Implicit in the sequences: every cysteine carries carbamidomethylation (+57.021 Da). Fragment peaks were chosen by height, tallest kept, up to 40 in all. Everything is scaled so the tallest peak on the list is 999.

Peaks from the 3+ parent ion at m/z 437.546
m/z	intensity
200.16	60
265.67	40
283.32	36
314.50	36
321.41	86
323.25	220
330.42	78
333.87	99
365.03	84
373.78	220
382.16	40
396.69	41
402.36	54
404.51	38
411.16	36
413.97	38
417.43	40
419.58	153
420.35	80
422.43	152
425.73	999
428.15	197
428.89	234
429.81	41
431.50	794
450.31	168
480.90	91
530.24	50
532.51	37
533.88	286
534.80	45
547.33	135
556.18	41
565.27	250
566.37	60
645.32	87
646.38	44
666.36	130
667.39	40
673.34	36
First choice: AKTNDDTDGFVK
Conf.: very likely, 90%
Modified residues: none | Theoretical neutral mass: 1309.6150 Da | Intensity explained: 33% | Cleavages seen: 5 of 11 | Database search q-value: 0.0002 | Measured neutral mass: 1309.616 Da
Peak labels: 200.16 is b2 | 265.67 is b5++ | 323.25 is b6++ | 333.87 is y6++ | 373.78 is b7++ | 422.43 is b8-H2O++ | 450.31 is y4 | 530.24 is b5 | 547.33 is y5-H2O or y10-H2O++ | 556.18 is y10++ | 565.27 is y5 | 566.37 is y5 13C | 645.32 is b6 | 646.38 is b6 13C | 666.36 is y6 | 667.39 is y6 13C

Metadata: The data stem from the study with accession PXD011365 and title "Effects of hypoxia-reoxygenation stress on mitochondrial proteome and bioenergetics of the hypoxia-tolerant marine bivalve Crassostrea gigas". Organism: Magallana gigas. The sample: material: gill mitochondria; extract: phosphoprotein-enriched mitochondrial proteins. Proteins were digested with trypsin. Fragmentation type: CID. Fragment tolerance: 0.5 m/z.